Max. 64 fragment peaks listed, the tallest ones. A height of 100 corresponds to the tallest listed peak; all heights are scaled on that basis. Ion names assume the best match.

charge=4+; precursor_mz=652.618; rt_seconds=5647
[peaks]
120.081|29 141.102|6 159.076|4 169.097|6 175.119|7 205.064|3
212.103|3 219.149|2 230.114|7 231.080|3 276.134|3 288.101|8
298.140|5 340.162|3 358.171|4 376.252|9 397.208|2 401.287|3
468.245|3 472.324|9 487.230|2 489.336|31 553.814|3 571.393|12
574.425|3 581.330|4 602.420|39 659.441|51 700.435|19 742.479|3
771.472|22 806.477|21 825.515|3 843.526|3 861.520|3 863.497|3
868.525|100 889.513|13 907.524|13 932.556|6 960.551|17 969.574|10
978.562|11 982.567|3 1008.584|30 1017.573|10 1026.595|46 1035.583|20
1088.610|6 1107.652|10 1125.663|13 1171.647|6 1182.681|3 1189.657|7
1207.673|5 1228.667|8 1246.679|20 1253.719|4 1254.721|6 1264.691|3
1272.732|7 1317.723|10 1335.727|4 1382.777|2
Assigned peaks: 120.08 -> imm. F, 141.10 -> int PA-CO, 159.08 -> int TG, 169.10 -> int PA, 175.12 -> y1, 205.06 -> int GM(+15.99), 212.10 -> int TAG-H2O, 230.11 -> int TAG, 276.13 -> int GAF, 298.14 -> int PAE, 376.25 -> b1, 397.21 -> int PAEV, 401.29 -> y3, 468.25 -> int PAEVA, 472.32 -> y4, 489.34 -> b2, 571.39 -> y5, 574.43 -> a3, 581.33 -> int PAEVAL, 602.42 -> b3, 659.44 -> b4, 700.44 -> y6, 742.48 -> b5-CH4SO, 771.47 -> y7, 806.48 -> b5, 843.53 -> b6-CH4SO, 868.53 -> y8, 889.51 -> b6-H2O, 907.52 -> b6, 960.55 -> b7-H2O, 969.57 -> y9, 978.56 -> b7, 1008.58 -> y10-H2O, 1017.57 -> b8-H2O, 1026.60 -> y10, 1035.58 -> b8, 1088.61 -> b9-H2O, 1107.65 -> y11-H2O, 1125.66 -> y11, 1189.66 -> b10-H2O, 1207.67 -> b10, 1246.68 -> b11-H2O, 1254.72 -> y12-H2O, 1264.69 -> b11, 1272.73 -> y12, 1317.72 -> b12-H2O, 1335.73 -> b12, 1382.78 -> y14-H2O
Rank 1: (+304.21)-ALIGM(+15.99)TAGATGAFVGTPAEVALIR (confidence 0.99)
PTMs: a TMTpro tag on the N-terminus and oxidation on M5
Chemical formula: C110[13C]7H196N28[15N]2O34S
Calculated monoisotopic mass: 2606.4426 Da
Share of listed intensity explained: 91%
Cleavages seen: 21 of 23
Protein match: Mitochondrial 2-oxoglutarate/malate carrier protein (Slc25a11, A6HG73)
Position in protein: 123-146
Species: Rattus norvegicus
Precursor neutral mass: 2606.443 Da

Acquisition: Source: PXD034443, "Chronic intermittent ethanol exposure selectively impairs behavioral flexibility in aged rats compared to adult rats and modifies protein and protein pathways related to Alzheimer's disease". The specimen is from Rattus norvegicus. Sample conditions: material: hippocampus; time: young adult (8 weeks old at start); tmt mix: ethanol gavage and water gavage rats; fraction: 12. Cleavage enzyme: trypsin. The peptides were measured on Q Exactive HF.